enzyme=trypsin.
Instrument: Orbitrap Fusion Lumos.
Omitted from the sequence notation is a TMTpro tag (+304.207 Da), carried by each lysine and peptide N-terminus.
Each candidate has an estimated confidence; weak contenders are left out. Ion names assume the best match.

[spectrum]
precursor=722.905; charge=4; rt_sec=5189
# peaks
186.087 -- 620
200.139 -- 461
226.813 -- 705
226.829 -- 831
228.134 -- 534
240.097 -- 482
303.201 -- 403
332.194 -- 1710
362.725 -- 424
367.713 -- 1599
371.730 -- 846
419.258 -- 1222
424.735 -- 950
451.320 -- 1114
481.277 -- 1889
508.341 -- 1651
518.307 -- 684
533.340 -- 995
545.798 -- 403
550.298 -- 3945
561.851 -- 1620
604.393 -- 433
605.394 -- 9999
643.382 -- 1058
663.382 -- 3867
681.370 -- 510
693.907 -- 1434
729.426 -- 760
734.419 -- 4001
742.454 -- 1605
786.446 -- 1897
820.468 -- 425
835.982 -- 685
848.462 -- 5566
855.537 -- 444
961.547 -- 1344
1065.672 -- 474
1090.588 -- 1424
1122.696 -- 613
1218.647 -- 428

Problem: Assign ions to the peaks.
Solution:
int AN 186.09
int NL-CO 200.14
int NL 228.13
y3^2 303.20
y4^2 371.73
b1 419.26
y1 451.32
y2 508.34
y7^2 533.34
b2 550.30
y8^2 561.85
y3 605.39
y9^2 643.38
b3 663.38
y10^2 693.91
y11^2 729.43
b4 734.42
y4 742.45
y12^2 786.45
a5 820.47
y13^2 835.98
b5 848.46
y5 855.54
b6 961.55
y7 1065.67
b7 1090.59
y8 1122.70
b8 1218.65

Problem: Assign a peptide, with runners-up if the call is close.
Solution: NMLANLEQVNATYGPLLHPGK - 99%